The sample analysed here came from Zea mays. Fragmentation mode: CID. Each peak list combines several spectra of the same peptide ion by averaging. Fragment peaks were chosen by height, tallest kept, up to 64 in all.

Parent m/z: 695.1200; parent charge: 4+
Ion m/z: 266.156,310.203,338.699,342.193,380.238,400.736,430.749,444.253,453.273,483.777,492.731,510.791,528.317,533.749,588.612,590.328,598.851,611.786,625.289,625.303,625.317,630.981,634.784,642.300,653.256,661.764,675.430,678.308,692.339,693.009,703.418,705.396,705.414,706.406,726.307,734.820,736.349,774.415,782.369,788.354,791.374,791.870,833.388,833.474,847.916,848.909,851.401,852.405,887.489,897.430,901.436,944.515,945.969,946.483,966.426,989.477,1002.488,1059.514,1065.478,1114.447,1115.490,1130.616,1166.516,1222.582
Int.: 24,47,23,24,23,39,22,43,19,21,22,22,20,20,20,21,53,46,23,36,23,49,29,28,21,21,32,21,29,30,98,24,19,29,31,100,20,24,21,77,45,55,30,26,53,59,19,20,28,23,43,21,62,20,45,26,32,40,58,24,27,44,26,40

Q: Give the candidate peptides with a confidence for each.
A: LHKPGGLPSPVLLNSTTVDDHSDHLK (prob. 99%)

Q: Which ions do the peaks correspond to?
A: 736.349 [y6], 851.401 [y7 +D], 966.426 [y8 +D], 1065.478 [y9 +V], 1166.516 [y10 +T], 734.820 [y13++ +NST], 791.374 [y14++ +L], 847.916 [y15++ +L], 897.430 [y16++ +V], 945.969 [y17++ +P], 630.981 [y17+++], 989.477 [y18++ +S], 692.339 [y19+++ +P], 590.328 [b6], 703.418 [b7 +L], 400.736 [b8++ +P], 887.489 [b9 +S], 444.253 [b9++], 598.851 [b12++ +PVL], 380.238 [y3-NH3], 833.388 [y7-H2O], 625.289 [y11-H2O++], 726.307 [y13-NH3++], 782.369 [y14-H2O++], 483.777 [b10-H2O++], 266.156 [int. HK], 310.203 [int. PVL], 791.870 [y14++ isotope], 852.405 [y7 isotope], 946.483 [y17++ isotope]

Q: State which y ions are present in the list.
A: y6, y7, y8, y9, y10, y13, y14, y15, y16, y17, y18 and y19.

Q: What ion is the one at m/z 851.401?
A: The ion at m/z 851.401 is y7, corresponding to the last 7 residues (DHSDHLK), charge 1+.